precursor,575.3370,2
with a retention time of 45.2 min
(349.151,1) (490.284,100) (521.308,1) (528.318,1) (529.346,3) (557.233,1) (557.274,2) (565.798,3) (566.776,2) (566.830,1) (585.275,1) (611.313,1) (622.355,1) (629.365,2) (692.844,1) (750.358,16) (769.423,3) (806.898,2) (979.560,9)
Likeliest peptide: GIPIFTFINK, probability 90%
Chemical formula: C57H88N12O13 | Theoretical neutral mass: 1148.6594 Da | Error: +0.1 ppm | Share of listed intensity explained: 76% | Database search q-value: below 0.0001 | Taxon: Staphylococcus aureus
Identified fragments: 490.28 y8^2, 521.31 y4, 528.32 b5, 622.36 y5, 629.37 b6, 769.42 y6, 979.56 y8

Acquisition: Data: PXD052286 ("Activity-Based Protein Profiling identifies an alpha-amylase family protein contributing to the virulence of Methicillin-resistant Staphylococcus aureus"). The sample analysed here came from Staphylococcus aureus. Activity-based protein profiling was used to find active retaining glycosidases in methicillin-resistant Staphylococcus aureus as possible drug targets. Live USA300 JE2 cells were labelled with a cocktail of three biotinylated glycosidase probes or with DMSO vehicle, in three biological replicates, and the probe-bound proteins were enriched on streptavidin and identified by LC-MS/MS. Candidate enzymes were then tested by CRISPRi silencing for growth, biofilm formation and virulence. Sample details: strain: USA300 JE2; material: cells; medium: tryptic soy agar with 100 mM MgCl2; time: 24 h growth; extract: streptavidin enrichment of probe-labelled proteins. Protein cleavage by trypsin. Measured on LTQ Orbitrap (CID).